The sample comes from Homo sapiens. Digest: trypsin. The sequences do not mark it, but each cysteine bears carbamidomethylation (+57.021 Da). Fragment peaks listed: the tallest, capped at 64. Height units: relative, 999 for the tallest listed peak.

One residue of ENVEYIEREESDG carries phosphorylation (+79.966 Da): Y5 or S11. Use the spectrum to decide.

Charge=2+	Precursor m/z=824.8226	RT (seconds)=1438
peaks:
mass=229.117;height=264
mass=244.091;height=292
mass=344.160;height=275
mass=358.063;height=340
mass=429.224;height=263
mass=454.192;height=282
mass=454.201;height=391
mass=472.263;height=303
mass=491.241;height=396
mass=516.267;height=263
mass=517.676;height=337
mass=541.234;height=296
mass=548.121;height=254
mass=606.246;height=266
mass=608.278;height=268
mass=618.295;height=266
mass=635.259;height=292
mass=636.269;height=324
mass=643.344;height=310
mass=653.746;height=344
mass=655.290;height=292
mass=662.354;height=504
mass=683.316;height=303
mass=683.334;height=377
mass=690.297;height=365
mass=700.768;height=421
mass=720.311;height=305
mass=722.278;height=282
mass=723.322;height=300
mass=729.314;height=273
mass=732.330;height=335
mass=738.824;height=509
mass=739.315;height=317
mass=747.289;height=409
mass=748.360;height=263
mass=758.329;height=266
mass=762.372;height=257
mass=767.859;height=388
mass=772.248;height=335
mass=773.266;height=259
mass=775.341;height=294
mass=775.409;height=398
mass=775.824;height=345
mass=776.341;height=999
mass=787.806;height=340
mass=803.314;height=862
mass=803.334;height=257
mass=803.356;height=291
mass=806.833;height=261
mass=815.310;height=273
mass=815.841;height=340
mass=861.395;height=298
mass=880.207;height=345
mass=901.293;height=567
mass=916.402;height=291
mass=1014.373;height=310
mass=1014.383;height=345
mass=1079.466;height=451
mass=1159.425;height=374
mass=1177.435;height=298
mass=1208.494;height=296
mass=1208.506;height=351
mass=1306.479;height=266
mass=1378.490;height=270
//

Evidence: y3 at 358.063, y6 at 772.248 and y7 at 901.293. Fits S11. Does not fit Y5. The modification sits at S11, so the peptide is ENVEYIEREES[+79.9663]DG.

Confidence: 99%
Fragment assignments:
244.091  b2
358.063  y3
454.192  b4-H2O
635.259  b5
653.746  y10²⁺
748.360  b6
772.248  y6
775.824  p-H3PO4²⁺
803.314  y7-H3PO4
901.293  y7
916.402  y8-H3PO4
1014.373  y8
1079.466  y9-H3PO4
1159.425  y9-H2O
1177.435  y9
1208.506  y10-H3PO4
1306.479  y10